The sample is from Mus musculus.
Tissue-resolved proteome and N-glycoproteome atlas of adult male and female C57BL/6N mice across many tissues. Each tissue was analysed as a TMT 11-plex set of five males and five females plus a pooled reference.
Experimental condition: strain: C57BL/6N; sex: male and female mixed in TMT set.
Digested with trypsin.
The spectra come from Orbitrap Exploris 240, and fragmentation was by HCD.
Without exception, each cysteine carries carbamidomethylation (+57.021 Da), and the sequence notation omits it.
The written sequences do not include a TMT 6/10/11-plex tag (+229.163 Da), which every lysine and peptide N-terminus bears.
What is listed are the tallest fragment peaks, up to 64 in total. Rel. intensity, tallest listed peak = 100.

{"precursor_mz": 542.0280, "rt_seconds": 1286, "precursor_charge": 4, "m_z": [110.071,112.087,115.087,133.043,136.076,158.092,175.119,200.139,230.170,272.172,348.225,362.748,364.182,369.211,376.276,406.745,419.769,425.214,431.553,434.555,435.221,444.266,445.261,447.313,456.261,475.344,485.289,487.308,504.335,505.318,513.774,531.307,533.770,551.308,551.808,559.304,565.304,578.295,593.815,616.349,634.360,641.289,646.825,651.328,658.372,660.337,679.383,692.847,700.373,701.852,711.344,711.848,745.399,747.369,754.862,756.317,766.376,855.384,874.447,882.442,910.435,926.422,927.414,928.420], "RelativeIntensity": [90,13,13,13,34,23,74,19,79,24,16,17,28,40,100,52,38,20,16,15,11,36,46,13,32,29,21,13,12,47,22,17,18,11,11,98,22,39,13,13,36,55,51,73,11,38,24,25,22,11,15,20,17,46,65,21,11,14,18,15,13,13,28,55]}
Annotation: 110.071 -> imm(H), 133.043 -> imm(C(cam)), 230.170 -> whole tag, 362.748 -> b2++, 376.276 -> y1, 419.769 -> b3++, 434.555 -> b7+++, 485.289 -> b4++, 487.308 -> y2-H2O, 505.318 -> y2, 565.304 -> b5++, 593.815 -> b6++, 616.349 -> y3-H2O, 634.360 -> y3, 651.328 -> b7++, 692.847 -> b8-H2O++, 701.852 -> b8++, 745.399 -> y4-H2O, 766.376 -> b9++
Putative peptide: KHNMCGDTEEEK, confident, 99%
PTMs: only the fixed ones; Chemical formula: C81[13C]12H152N21[15N]3O30S2; Monoisotopic mass: 2164.0861 Da; Precursor error: -1.5 ppm; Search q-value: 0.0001; Protein match: Glutathione S-transferase Mu 5 (Gstm5, P48774); Position in protein: 86-97; Observed mass: 2164.083 Da; Residues the ladder does not order: K1-H2